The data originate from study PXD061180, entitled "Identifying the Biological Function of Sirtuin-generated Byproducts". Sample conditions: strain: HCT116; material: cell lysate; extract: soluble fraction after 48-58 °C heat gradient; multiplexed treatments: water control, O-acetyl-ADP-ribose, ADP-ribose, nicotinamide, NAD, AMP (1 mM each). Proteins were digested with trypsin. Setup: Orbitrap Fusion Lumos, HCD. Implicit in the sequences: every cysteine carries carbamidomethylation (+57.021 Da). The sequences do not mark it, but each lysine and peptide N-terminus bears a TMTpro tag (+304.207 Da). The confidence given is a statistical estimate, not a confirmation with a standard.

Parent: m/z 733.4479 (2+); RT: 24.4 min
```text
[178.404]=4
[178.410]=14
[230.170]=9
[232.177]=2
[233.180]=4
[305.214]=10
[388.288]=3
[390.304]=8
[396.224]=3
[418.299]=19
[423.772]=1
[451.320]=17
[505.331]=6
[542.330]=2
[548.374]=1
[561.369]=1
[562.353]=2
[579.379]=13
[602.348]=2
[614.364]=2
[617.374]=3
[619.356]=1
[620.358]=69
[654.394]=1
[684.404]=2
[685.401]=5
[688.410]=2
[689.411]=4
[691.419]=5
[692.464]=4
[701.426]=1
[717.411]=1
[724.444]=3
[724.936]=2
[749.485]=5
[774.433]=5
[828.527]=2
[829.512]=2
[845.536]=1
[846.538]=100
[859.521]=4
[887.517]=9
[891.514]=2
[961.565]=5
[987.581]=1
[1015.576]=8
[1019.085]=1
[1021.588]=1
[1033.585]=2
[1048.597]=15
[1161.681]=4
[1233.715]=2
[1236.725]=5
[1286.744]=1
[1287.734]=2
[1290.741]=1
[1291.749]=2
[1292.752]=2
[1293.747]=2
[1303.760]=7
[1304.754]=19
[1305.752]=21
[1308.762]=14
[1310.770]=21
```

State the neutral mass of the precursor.
1464.881 Da, obtained as 2 × (m/z − 1.00728).

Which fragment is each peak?
y1 +K (451.32) | y2 +Q (579.38) | y3 +L (692.46) | y4 +G (749.49) | y5 +P (846.54) | y5++ (423.77) | y6 +D (961.57) | y7 +S (1048.60) | b1 +I (418.30) | b2 +S (505.33) | b3 +D (620.36) | b4 +P (717.41) | b5 +G (774.43) | b6 +L (887.52) | b7 +Q (1015.58) | y2-H2O (561.37) | y2-NH3 (562.35) | y5-NH3 (829.51) | b3-H2O (602.35) | a1 (390.30) | a4 (689.41) | a6 (859.52) | a7 (987.58) | parent-H2O++ (724.44) | parent-NH3++ (724.94) | int PGLQ (396.22) | whole tag (305.21)

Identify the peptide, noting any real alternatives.
1. ISDPGLQK | 0.99

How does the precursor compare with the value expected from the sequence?
We calculate m/z 733.4471, so the error is +1.0 ppm.

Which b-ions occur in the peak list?
b1, b2, b3, b4, b5, b6 and b7.

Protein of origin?
Vinculin (VCL, P18206), residues 808 to 815.

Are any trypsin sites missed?
No, none.